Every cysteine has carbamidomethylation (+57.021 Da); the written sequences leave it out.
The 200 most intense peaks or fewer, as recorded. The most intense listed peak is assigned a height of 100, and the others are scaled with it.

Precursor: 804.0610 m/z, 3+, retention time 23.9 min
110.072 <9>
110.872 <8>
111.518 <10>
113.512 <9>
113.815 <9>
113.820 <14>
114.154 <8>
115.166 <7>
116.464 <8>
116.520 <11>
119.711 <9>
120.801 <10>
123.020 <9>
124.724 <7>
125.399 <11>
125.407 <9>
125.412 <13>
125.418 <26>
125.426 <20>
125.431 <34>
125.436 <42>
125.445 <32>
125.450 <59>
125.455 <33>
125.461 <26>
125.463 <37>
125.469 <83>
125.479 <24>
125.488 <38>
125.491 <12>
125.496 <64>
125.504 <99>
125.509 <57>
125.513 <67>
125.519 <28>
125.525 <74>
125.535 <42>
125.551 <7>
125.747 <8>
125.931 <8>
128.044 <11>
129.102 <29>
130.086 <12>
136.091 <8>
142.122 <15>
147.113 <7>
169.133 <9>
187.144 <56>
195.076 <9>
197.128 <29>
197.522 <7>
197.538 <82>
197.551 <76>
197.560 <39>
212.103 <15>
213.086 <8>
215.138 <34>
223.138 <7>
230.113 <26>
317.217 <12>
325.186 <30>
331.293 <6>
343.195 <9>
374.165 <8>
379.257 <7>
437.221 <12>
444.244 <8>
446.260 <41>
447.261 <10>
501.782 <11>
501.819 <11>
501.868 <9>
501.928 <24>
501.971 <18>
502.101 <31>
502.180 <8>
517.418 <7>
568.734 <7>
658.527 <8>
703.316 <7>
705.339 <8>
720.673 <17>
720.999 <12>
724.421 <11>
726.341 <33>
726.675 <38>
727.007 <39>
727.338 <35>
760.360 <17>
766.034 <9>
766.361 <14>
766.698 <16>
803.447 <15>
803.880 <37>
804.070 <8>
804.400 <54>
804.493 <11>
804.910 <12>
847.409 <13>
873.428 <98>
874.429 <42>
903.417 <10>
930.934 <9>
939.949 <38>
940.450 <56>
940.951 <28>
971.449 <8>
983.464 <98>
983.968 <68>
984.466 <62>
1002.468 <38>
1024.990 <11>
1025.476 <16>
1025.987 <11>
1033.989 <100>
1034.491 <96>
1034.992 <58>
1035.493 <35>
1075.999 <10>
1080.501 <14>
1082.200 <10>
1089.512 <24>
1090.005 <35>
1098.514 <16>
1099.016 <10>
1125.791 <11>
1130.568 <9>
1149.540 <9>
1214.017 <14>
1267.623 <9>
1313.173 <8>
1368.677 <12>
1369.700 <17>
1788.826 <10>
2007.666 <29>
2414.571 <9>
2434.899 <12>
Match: LTQTSGQSTHTHKEPASGDEGIK picked at isotope +1
Match probability: 0.90
Matched intensity: 39%; Bond coverage: 15 of 22; Species: Homo sapiens; Order not fixed by the main ion series: G6-Q7, S8-H10, P15-A16, S17-D19, G21-I22
Peaks accounted for:
147.113	y1
317.217	y3
446.260	y4
705.339	y7
873.428	y9
437.221	y9(2+)
1002.468	y10
1130.568	y11
1267.623	y12
1368.677	y13
847.409	y16(2+)
939.949	y18(2+)
983.464	y19(2+)
1033.989	y20(2+)
766.034	y22(3+)
215.138	b2
343.195	b3
444.244	b4
129.102	y1-H2O
130.086	y1-NH3
930.934	y18-H2O(2+)
1024.990	y20-H2O(2+)
1025.476	y20-NH3(2+)
1089.512	y21-NH3(2+)
197.128	b2-H2O
325.186	b3-H2O
760.360	b14-NH3(2+)
187.144	a2
374.165	internal-QTSG
110.072	immonium H
447.261	y4 iso1
874.429	y9 iso1
940.450	y18(2+) iso1
940.951	y18(2+) iso2
983.968	y19(2+) iso1
984.466	y19(2+) iso2
1025.987	y20-NH3(2+) iso1
1034.491	y20(2+) iso1
1034.992	y20(2+) iso2
1035.493	y20(2+) iso3
1090.005	y21-NH3(2+) iso1

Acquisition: The sample originates from Homo sapiens. The sample: material: Burkitt lymphoma cells; extract: whole proteome; method: Q Exactive LC-MS/MS. The proteins had been digested by trypsin. Fragmentation was done with HCD.